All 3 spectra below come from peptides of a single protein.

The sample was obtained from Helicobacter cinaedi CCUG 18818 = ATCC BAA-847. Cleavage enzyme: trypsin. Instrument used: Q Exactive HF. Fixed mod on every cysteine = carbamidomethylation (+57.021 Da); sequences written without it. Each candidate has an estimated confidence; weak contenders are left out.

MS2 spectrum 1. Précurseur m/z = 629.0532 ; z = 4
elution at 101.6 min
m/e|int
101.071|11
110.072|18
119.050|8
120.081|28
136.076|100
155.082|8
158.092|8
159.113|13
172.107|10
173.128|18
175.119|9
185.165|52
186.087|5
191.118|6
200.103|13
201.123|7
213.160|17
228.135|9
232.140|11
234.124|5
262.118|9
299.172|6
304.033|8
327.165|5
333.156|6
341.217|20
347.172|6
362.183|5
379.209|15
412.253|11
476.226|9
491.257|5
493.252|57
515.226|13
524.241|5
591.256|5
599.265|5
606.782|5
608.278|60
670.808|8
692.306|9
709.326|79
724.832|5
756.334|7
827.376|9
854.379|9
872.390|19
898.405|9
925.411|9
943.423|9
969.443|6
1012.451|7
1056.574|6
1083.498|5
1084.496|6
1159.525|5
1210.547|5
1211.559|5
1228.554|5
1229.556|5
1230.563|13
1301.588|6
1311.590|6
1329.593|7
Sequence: LVQAFNAATMHTGVEAYTDNFGR 99%
Peak assignments: y1 +R (175.119); y2 +G (232.140); y3 +F (379.209); y4 +N (493.252); y5 +D (608.278); y6 +T (709.326); y7 +Y (872.390); y8 +A (943.423); y11 +GVE (1228.554); b2 +LV (213.160); b3 +Q (341.217); b4 +A (412.253); y1-NH3 (158.092); y3-NH3 (362.183); y4-NH3 (476.226); y5-NH3 (591.256); y6-NH3 (692.306); y7-H2O (854.379); y8-H2O (925.411); y11-H2O (1210.547); y12-H2O (1311.590); y13-H2O++ (724.832); a2 (185.165); internal QA-CO (172.107); internal NA (186.087); internal QA (200.103); internal VQ (228.135); internal FN-CO (234.124); internal FN (262.118); internal VQA (299.172); internal AFN (333.156); internal QAF (347.172); immonium Q (101.071); immonium H (110.072); immonium F (120.081); immonium Y (136.076); y11-H2O M+1 (1211.559); y11 M+1 (1229.556)

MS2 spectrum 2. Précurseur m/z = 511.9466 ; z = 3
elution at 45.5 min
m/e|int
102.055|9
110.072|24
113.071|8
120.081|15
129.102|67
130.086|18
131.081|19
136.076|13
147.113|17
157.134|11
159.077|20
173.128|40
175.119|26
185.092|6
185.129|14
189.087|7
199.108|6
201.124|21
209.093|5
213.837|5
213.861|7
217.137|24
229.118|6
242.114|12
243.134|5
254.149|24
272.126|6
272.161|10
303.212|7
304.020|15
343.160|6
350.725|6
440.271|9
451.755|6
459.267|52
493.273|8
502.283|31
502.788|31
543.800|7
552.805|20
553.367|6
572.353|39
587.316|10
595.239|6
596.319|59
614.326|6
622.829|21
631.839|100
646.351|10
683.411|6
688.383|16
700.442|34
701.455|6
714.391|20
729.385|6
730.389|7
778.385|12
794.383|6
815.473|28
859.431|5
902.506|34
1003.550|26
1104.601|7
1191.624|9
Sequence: ASIASTTSDKIGQVR 99%
Peak assignments: y1 +R (175.119); y4 +GQV (459.267); y5 +I (572.353); y6 +K (700.442); y6++ (350.725); y7 +D (815.473); y8 +S (902.506); y8++ (451.755); y9 +T (1003.550); y9++ (502.283); y10 +T (1104.601); y10++ (552.805); y11 +S (1191.624); y11++ (596.319); y12++ +A (631.839); y13++ +I (688.383); b2 +AS (159.077); b3 +I (272.161); y6-NH3 (683.411); y9-H2O++ (493.273); y10-H2O++ (543.800); y11-H2O++ (587.316); y12-H2O++ (622.829); b3-H2O (254.149); b7-H2O (614.326); a2 (131.081); internal IA-CO (157.134); internal SI-CO (173.128); internal IA (185.129); internal ST (189.087); internal SI (201.124); y9++ M+1 (502.788)

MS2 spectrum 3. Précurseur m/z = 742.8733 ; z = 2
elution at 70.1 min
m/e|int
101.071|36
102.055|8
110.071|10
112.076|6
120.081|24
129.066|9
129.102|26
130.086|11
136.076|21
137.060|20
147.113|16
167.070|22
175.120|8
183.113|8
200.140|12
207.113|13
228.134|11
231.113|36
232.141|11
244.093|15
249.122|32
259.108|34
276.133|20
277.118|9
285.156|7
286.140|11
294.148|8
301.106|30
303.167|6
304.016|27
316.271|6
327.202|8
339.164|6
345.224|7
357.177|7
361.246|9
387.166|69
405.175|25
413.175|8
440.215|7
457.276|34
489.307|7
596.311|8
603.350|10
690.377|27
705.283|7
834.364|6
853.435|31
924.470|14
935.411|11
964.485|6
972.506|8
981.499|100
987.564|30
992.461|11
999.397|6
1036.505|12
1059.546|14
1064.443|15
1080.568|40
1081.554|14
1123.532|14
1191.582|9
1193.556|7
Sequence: EFQVGAYSNQTIK 99%
Peak assignments: y1 +K (147.113); y3 +TI (361.246); y4 +Q (489.307); y5 +N (603.350); y6 +S (690.377); y7 +Y (853.435); y8 +A (924.470); y9 +G (981.499); y10 +V (1080.568); b2 +EF (277.118); b3 +Q (405.175); y1-H2O (129.102); y1-NH3 (130.086); y9-NH3 (964.485); y11-NH3 (1191.582); y11-NH3++ (596.311); b2-H2O (259.108); b3-H2O (387.166); a1 (102.055); a2 (249.122); internal GA (129.066); internal QV-CO (200.140); internal QV (228.134); internal FQ (276.133); internal QVG (285.156); immonium Q (101.071); immonium F (120.081); immonium Y (136.076)

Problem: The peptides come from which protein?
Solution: Flagellin (flaA_1, A0AAI8MLL7).

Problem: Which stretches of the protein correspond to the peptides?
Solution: EFQVGAYSNQTIK (146-158), ASIASTTSDKIGQVR (159-173), LVQAFNAATMHTGVEAYTDNFGR (274-296).

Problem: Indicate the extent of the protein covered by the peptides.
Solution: 51 of 507 residues covered (10%).